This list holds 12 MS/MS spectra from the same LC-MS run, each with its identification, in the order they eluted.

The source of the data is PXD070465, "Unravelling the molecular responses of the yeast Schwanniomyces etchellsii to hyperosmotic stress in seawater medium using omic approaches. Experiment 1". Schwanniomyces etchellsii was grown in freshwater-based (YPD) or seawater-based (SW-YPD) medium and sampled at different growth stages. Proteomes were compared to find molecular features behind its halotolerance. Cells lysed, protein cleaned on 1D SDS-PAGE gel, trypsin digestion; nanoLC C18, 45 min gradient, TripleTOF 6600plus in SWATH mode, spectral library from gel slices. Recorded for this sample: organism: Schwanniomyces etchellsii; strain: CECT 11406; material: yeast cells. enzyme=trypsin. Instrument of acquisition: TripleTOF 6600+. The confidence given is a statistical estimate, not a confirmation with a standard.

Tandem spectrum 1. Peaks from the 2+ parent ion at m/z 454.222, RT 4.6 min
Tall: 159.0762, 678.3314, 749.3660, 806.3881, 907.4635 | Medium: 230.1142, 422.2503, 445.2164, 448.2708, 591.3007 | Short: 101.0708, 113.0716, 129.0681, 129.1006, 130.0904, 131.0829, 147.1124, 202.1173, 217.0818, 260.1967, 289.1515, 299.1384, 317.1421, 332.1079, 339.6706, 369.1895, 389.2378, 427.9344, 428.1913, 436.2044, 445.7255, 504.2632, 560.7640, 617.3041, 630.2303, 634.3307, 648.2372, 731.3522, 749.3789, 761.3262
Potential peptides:
1. TGASSDEIK (prob. 0.99)
Ion assignments:
749.3660 → y7
678.3314 → y6
806.3881 → y8
159.0762 → b2
591.3007 → y5
230.1142 → b3
445.2164 → parent-H2O(2+)
131.0829 → a2
147.1124 → y1
260.1967 → y2
504.2632 → y4
317.1421 → b4
129.1006 → y1-H2O
389.2378 → y3
648.2372 → b7
202.1173 → a3
289.1515 → a4
332.1079 → internal SDE
630.2303 → b7-H2O
731.3522 → y7-H2O
761.3262 → b8
299.1384 → b4-H2O
339.6706 → y6(2+)

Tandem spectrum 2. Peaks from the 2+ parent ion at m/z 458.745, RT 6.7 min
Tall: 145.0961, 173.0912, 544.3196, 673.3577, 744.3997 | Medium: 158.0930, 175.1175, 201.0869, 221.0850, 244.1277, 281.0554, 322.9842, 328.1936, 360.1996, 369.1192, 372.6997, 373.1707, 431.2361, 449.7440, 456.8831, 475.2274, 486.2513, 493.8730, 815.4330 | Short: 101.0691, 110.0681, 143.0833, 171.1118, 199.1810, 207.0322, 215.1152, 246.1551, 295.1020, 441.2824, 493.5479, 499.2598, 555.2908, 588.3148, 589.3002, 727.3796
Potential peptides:
1. TAAELNAAR (prob. 0.99)
Ion assignments:
744.3997 → y7
173.0912 → b2
544.3196 → y5
145.0961 → a2
673.3577 → y6
431.2361 → y4
244.1277 → b3
373.1707 → b4
175.1175 → y1
158.0930 → y1-NH3
449.7440 → parent-H2O(2+)
201.0869 → internal AE
815.4330 → y8
372.6997 → y7(2+)
486.2513 → b5
246.1551 → y2
727.3796 → y7-NH3

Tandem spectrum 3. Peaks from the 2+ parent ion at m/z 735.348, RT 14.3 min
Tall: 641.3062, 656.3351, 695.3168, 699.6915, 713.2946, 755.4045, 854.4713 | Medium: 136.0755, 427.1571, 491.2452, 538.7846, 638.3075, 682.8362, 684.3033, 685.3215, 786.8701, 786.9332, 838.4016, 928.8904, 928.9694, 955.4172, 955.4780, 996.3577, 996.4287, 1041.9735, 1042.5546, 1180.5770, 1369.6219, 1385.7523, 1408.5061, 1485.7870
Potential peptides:
1. TSTYEIHFQSEK (prob. 0.90)
Ion assignments:
641.3062 → y10(2+)
695.3168 → b6
136.0755 → immonium Y
491.2452 → y4
638.3075 → y5
1180.5770 → y9

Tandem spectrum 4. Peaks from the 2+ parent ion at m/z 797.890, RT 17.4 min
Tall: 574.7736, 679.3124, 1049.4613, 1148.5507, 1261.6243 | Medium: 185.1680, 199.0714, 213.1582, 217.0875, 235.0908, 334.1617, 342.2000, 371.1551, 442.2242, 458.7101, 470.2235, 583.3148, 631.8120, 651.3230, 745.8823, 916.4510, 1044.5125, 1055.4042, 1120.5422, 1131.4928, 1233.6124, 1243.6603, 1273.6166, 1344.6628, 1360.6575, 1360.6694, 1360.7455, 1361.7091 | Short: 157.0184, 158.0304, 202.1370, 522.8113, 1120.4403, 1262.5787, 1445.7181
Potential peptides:
1. HGDQIQPSADVIVES (prob. 0.90)
Ion assignments:
1261.6243 → b12
679.3124 → b6
1049.4613 → b10
1148.5507 → b11
574.7736 → b11(2+)
916.4510 → y9
1233.6124 → a12
213.1582 → internal VI
334.1617 → y3
235.0908 → y2
342.2000 → internal IVE
371.1551 → internal PSAD
458.7101 → b9-H2O(2+)
470.2235 → internal PSADV
651.3230 → a6
1131.4928 → b11-NH3
1360.6694 → b13
1044.5125 → y10

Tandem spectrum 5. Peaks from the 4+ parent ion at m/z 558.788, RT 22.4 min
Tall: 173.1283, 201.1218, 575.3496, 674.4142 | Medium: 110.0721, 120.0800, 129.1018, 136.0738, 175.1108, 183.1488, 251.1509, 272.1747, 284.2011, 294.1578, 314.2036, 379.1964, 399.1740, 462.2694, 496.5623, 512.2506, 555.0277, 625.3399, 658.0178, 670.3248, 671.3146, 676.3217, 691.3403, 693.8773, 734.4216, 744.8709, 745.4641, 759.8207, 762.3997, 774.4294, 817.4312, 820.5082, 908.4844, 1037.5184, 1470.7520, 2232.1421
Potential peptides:
1. NFHLIHPSASMDHAVLSSLR (prob. 0.90)
Ion assignments:
575.3496 → y5
674.4142 → y6
120.0800 → immonium F
462.2694 → y4
745.4641 → y7
110.0721 → immonium H
399.1740 → b3
1470.7520 → y14
625.3399 → b5
496.5623 → b13(3+)
512.2506 → b4
762.3997 → b6
908.4844 → y17-H2O(2+)

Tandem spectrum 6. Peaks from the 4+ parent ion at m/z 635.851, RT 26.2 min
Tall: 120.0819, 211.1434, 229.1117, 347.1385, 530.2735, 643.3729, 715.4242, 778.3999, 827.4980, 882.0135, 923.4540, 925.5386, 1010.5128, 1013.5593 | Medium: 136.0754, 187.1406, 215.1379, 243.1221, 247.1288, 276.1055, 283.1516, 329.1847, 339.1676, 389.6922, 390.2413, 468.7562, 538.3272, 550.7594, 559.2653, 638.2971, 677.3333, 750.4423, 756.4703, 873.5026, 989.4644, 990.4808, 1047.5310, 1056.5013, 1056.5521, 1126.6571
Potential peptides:
1. RTNTGFTPNQIIALDAAIPEAAKK (prob. 0.90)
Ion assignments:
643.3729 → y6
530.2735 → b5
120.0819 → immonium F
211.1434 → internal IP
827.4980 → y8
882.0135 → y17(2+)
1013.5593 → y10
677.3333 → b6
756.4703 → y7
339.1676 → b6(2+)
389.6922 → b7(2+)
550.7594 → b10-NH3(2+)
559.2653 → b10(2+)
873.5026 → y17-NH3(2+)
989.4644 → b9
1126.6571 → y11

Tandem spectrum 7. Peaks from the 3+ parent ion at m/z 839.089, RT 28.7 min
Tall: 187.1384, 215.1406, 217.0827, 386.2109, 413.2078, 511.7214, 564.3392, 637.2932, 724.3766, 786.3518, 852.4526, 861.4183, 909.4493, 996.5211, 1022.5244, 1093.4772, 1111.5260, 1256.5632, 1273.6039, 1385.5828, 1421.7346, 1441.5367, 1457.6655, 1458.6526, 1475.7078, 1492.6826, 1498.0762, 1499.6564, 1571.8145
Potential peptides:
1. TISEPAIGASLTTYNSGQC[Carbamidomethyl]YILR (prob. 0.90)
Ion assignments:
1475.7078 → y12
909.4493 → y7
1273.6039 → y10
724.3766 → y5
215.1406 → b2
217.0827 → internal SE
413.2078 → b4-H2O
564.3392 → y4
637.2932 → y10(2+)
852.4526 → y6
1256.5632 → y10-NH3
1458.6526 → y12-NH3
1457.6655 → y12-H2O

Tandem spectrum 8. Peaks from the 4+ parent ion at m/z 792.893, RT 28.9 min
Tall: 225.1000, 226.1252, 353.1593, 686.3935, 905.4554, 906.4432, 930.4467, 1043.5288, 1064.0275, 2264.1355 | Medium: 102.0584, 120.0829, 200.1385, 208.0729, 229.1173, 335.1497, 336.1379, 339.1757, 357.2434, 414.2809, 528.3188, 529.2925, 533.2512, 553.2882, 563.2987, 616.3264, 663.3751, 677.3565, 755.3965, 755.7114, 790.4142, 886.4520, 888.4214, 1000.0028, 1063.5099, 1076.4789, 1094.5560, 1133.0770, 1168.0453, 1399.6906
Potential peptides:
1. SHQPLNLDPQSDISHTLNQLDEASNGPIK (prob. 0.90)
Ion assignments:
905.4554 → b8
930.4467 → y9
686.3935 → y7
2264.1355 → y21
353.1593 → b3
225.1000 → b2
1043.5288 → y10
528.3188 → y5
1063.5099 → b19(2+)
414.2809 → y4
563.2987 → b5
1399.6906 → y26-H2O(2+)
755.3965 → y21(3+)
888.4214 → b8-NH3
790.4142 → b7
335.1497 → b3-H2O
336.1379 → b3-NH3
339.1757 → b6(2+)

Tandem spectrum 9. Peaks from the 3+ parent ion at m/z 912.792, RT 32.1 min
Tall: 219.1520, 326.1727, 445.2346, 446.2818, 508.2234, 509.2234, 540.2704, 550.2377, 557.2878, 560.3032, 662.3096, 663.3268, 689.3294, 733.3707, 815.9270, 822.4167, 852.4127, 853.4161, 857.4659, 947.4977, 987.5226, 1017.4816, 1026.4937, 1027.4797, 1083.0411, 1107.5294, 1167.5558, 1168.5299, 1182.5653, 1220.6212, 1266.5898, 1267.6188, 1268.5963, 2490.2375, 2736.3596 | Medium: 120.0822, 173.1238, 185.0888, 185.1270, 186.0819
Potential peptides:
1. VFPDLLSSQNKESAIC[Carbamidomethyl]TIAGQWSGK (prob. 0.90)
Ion assignments:
733.3707 → y7
2490.2375 → y23
947.4977 → y9
219.1520 → a2
326.1727 → internal PDL
1026.4937 → y19(2+)
1220.6212 → y11
1107.5294 → y10
987.5226 → b9
1017.4816 → y19-H2O(2+)
1083.0411 → y20(2+)
120.0822 → immonium F

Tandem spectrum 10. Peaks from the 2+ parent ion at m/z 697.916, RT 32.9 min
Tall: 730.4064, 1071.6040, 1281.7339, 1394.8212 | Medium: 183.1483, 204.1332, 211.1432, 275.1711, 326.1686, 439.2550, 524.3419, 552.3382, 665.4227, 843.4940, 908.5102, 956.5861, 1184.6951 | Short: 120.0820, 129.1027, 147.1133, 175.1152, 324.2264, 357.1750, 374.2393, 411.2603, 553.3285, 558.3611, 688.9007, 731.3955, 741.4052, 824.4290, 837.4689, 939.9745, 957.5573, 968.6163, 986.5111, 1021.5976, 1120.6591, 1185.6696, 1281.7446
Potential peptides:
1. IPLDIIGDAIVAGK (prob. 0.99)
Ion assignments:
1394.8212 → parent
730.4064 → y8
1071.6040 → y11
843.4940 → y9
439.2550 → b4
1184.6951 → y12
211.1432 → b2
275.1711 → y3
326.1686 → internal PLD
552.3382 → b5
956.5861 → y10
183.1483 → a2
204.1332 → y2
665.4227 → b6
524.3419 → a5
908.5102 → b9
1281.7446 → y13
558.3611 → y6
1021.5976 → b10
1120.6591 → b11
129.1027 → y1-H2O
411.2603 → a4
147.1133 → y1
324.2264 → b3
374.2393 → y4
837.4689 → b8
688.9007 → parent-H2O(2+)
357.1750 → internal IGDA

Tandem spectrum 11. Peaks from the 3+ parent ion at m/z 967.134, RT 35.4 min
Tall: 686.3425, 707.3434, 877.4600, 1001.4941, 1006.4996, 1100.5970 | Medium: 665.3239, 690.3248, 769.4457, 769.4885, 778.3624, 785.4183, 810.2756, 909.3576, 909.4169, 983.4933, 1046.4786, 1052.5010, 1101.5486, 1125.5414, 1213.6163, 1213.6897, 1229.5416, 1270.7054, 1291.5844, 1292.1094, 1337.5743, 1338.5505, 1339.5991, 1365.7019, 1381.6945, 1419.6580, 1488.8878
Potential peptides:
1. QLIEAMPFAVIGSEDEYEVAPGQYSR (prob. 0.90)
Ion assignments:
707.3434 → y6
1100.5970 → b10
686.3425 → b6
877.4600 → y8
1001.4941 → b9
1006.4996 → y9
690.3248 → y6-NH3
983.4933 → b9-H2O
1270.7054 → b12

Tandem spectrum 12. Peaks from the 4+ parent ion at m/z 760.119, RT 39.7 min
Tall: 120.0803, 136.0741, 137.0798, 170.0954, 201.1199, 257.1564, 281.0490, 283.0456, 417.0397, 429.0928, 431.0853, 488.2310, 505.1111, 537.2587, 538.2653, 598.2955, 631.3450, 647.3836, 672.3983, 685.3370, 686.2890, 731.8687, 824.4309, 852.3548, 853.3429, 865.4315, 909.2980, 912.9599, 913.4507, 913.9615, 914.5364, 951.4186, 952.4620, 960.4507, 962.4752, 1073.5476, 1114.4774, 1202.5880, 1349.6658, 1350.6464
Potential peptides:
1. EHPPFEDVYVGASFIFELSEGAKPDEK (prob. 0.90)
Ion assignments:
136.0741 → immonium Y
120.0803 → immonium F
951.4186 → b8
1114.4774 → b9
488.2310 → y4
852.3548 → b7
1202.5880 → y11
731.8687 → y13(2+)
1073.5476 → y10
1349.6658 → y12
962.4752 → y18(2+)
960.4507 → y9
912.9599 → y17(2+)